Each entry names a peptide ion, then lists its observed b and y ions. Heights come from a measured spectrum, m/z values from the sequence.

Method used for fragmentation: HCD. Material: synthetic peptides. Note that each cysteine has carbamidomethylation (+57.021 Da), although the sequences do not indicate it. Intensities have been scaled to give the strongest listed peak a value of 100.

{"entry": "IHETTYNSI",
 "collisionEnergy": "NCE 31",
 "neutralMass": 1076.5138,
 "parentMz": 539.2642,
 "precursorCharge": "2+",
 "data": [[110.071,12,"H immonium"],[132.102,60,"y(1)"],[219.134,100,"y(2)"],[251.150,79,"b(2)"],[333.177,5,"y(3)"],[380.193,61,"b(3)"],[430.201,4,"b(7)++"],[473.717,27,"b(8)++"],[481.241,27,"b(4)"],[582.288,56,"b(5)"],[745.352,59,"b(6)"],[859.394,57,"b(7)"],[946.427,22,"b(8)"]]}

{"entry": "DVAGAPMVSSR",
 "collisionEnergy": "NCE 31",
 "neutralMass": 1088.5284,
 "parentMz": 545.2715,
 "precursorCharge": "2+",
 "data": [[175.119,2,"y(1)"],[215.103,31,"b(2)"],[262.151,1,"y(2)"],[286.140,7,"b(3)"],[338.676,33,"y(6)++"],[343.161,15,"b(4)"],[349.183,4,"y(3)"],[374.195,3,"y(7)++"],[414.198,7,"b(5)"],[448.251,5,"y(4)"],[579.292,5,"y(5)"],[676.345,100,"y(6)"],[747.382,8,"y(7)"],[804.403,41,"y(8)"],[875.440,57,"y(9)"]]}

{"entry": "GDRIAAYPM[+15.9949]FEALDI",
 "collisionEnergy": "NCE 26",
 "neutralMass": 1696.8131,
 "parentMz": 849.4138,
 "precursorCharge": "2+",
 "data": [[132.102,3,"y(1)"],[247.129,19,"y(2)"],[329.157,3,"b(3)"],[360.213,7,"y(3)"],[422.719,2,"b(8)++"],[431.250,4,"y(4)"],[442.241,4,"b(4)"],[496.237,9,"b(9)++"],[513.278,13,"b(5)"],[560.293,2,"y(5)"],[569.771,9,"b(10)++"],[584.315,23,"b(6)"],[634.292,25,"b(11)++"],[669.811,38,"b(12)++"],[707.361,2,"y(6)"],[726.353,14,"b(13)++"],[747.378,100,"b(7)"],[783.867,6,"b(14)++"],[844.431,2,"b(8)"],[951.449,24,"y(8)"],[991.467,14,"b(9)"],[1114.513,4,"y(9)"],[1138.535,6,"b(10)"],[1267.578,9,"b(11)"],[1338.615,14,"b(12)"],[1451.699,4,"b(13)"]]}

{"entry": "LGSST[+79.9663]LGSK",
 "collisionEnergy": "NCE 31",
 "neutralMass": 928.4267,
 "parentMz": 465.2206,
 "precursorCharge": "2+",
 "data": [[147.113,14,"y(1)"],[171.113,50,"b(2)"],[234.145,11,"y(2)"],[258.145,9,"b(3)"],[291.166,35,"y(3)"],[380.168,3,"y(7)++"],[404.250,42,"y(4)"],[585.264,4,"y(5)"],[672.296,7,"y(6)"],[759.328,33,"y(7)"],[816.350,100,"y(8)"]]}

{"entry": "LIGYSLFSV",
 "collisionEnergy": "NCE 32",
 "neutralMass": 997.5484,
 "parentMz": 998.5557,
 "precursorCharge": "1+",
 "data": [[205.118,24,"y(2)"],[227.175,72,"b(2)"],[284.197,89,"b(3)"],[352.187,36,"y(3)"],[447.260,23,"b(4)"],[534.292,100,"b(5)"],[647.376,21,"b(6)"],[794.445,5,"b(7)"]]}